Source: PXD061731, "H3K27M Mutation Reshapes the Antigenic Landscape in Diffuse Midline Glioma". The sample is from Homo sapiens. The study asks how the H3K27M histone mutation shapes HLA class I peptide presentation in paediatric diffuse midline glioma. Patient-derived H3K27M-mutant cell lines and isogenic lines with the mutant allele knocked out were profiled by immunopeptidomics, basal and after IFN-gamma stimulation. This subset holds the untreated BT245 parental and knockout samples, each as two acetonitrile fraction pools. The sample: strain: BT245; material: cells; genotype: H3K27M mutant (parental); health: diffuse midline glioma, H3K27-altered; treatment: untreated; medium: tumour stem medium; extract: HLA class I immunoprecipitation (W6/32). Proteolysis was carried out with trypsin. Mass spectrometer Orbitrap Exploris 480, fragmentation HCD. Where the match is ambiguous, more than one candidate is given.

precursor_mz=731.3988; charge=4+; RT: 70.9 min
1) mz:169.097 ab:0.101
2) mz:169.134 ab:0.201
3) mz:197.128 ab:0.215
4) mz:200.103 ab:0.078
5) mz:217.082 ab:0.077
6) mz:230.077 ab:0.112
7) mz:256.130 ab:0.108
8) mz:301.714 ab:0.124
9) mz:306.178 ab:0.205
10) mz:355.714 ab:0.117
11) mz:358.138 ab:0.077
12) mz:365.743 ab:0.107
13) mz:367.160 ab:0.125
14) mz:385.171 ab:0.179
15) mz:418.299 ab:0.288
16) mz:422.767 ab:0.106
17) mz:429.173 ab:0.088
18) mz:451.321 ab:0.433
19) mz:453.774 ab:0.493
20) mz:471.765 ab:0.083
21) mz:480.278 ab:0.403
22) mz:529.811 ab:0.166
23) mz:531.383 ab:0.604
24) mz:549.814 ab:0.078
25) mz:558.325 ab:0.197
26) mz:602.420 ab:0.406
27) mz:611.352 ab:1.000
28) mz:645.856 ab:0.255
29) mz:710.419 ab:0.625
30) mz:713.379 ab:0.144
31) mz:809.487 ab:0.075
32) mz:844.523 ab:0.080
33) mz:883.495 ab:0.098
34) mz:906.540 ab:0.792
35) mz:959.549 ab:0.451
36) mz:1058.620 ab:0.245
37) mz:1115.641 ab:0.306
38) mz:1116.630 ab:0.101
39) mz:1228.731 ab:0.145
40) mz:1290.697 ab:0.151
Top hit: (+304.21)-IIAQNDVGLSETSPASEPVVC(+57.02)K(+304.21)
Confidence: almost certain
Other contenders: none found
Modified residues: a TMTpro tag on the N-terminus, carbamidomethylation on C21 and a TMTpro tag on K22
Calculated mass: 2921.5665 Da
Share of listed intensity explained: 83%
Backbone bonds with an ion: 14 of 21
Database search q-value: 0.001
Protein: Titin (TTN, Q8WZ42)
Measured neutral mass: 2921.566 Da
Order taken from the database: Q4-N5, S10-S13, P14-E17
Peak labels: 611.352 y2, 906.540 y5, 710.419 y3, 531.383 b2, 453.774 y5^2, 959.549 b6, 451.321 y1, 602.420 b3, 1115.641 b8, 418.299 b1, 645.856 y9^2, 1058.620 b7, 197.128 int(PV), 306.178 y2^2, 169.134 int(PV-CO), 385.171 int(PASE), 1290.697 y9, 1228.731 b9, 355.714 y3^2, 230.077 int(ND), 256.130 int(SPA), 1116.630 b8 iso1, 169.097 int(PA), 429.173 int(AQND), 844.523 b5, 200.103 int(AQ), 217.082 int(SE), 358.138 int(QND), 809.487 y4